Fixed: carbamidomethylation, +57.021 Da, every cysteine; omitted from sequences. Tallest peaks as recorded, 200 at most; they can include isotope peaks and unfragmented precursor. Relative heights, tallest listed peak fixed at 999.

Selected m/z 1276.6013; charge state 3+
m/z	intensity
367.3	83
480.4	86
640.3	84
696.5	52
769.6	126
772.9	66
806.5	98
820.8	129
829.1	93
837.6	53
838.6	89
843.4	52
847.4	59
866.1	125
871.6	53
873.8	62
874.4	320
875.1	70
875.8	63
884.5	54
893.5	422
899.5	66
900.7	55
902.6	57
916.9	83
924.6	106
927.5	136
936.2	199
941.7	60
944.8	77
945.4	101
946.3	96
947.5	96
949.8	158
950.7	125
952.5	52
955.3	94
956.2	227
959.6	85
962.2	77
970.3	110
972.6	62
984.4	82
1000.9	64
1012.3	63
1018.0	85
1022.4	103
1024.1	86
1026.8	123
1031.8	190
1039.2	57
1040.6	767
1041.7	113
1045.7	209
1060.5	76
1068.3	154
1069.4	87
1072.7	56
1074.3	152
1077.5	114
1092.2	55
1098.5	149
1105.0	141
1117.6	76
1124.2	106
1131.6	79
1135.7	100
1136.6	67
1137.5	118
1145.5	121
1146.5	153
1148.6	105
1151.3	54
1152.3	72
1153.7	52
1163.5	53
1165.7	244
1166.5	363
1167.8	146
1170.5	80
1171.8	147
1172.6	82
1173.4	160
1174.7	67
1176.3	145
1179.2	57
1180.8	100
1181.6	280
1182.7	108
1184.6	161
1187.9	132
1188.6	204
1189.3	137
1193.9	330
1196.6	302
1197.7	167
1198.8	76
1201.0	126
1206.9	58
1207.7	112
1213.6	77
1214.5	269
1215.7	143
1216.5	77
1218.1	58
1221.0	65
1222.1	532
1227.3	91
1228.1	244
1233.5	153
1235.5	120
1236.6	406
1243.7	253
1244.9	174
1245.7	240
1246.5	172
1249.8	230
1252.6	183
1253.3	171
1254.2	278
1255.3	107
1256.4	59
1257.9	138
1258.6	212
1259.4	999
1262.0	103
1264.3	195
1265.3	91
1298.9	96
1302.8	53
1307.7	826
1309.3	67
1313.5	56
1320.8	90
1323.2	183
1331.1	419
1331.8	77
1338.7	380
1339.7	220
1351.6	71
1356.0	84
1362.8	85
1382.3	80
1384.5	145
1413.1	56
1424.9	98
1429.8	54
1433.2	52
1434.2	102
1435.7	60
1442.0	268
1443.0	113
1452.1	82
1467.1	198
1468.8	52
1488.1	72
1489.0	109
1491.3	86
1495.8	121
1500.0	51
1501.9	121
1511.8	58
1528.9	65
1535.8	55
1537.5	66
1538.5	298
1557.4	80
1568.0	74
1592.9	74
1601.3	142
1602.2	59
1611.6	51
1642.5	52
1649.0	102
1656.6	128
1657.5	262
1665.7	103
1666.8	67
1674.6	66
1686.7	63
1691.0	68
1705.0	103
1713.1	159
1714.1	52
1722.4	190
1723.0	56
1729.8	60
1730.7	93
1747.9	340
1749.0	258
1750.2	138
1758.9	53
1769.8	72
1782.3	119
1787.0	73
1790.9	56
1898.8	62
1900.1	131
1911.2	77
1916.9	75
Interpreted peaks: none
Top hit: unidentified
Measured neutral mass: 3826.782 Da

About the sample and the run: Sampled organism(s): Mus musculus. The digest was prepared with trypsin. Peptides were fragmented with CID and the spectra were recorded on LTQ Orbitrap Elite. Fragment masses are of low resolution, good to about 0.5 m/z.